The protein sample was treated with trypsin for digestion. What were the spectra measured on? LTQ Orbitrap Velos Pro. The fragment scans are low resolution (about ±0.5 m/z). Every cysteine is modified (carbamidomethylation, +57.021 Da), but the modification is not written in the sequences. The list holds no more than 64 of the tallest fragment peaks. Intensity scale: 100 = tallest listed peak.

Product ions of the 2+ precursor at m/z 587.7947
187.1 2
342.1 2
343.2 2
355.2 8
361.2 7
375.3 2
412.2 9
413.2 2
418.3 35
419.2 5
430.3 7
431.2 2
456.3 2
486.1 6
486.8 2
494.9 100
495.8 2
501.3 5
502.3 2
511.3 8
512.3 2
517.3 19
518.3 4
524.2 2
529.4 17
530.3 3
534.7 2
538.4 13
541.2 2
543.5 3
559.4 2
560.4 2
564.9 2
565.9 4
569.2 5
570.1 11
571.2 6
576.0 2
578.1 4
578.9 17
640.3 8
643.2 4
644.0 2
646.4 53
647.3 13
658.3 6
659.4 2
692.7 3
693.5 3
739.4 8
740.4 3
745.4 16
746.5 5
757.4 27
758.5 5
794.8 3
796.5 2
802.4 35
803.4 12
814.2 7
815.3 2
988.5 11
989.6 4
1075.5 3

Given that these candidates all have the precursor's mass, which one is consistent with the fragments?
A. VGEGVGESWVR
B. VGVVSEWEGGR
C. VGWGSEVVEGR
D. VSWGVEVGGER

Candidate D. Number of matched b and y ions: 3 for A, 6 for B, 7 for C and 16 for D.

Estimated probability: 0.99
Peak assignments: b2 (187.1) | y3-18 (343.2) | b3-18 (355.2) | y3 (361.2) | b4-18 (412.2) | y4 (418.3) | y4 M+1 (419.2) | b4 (430.3) | b4 M+1 (431.2) | y9^2 (494.9) | a5 (501.3) | b5-18 (511.3) | b5-18 M+1 (512.3) | y5 (517.3) | y5 M+1 (518.3) | b5 (529.4) | b5 M+1 (530.3) | y10^2 (538.4) | p-18^2 (578.9) | b6-18 (640.3) | y6 (646.4) | y6 M+1 (647.3) | b6 (658.3) | b6 M+1 (659.4) | b7-18 (739.4) | b7-18 M+1 (740.4) | y7 (745.4) | y7 M+1 (746.5) | b7 (757.4) | b7 M+1 (758.5) | b8-18 (796.5) | y8 (802.4) | y8 M+1 (803.4) | y9 (988.5) | y9 M+1 (989.6) | y10 (1075.5)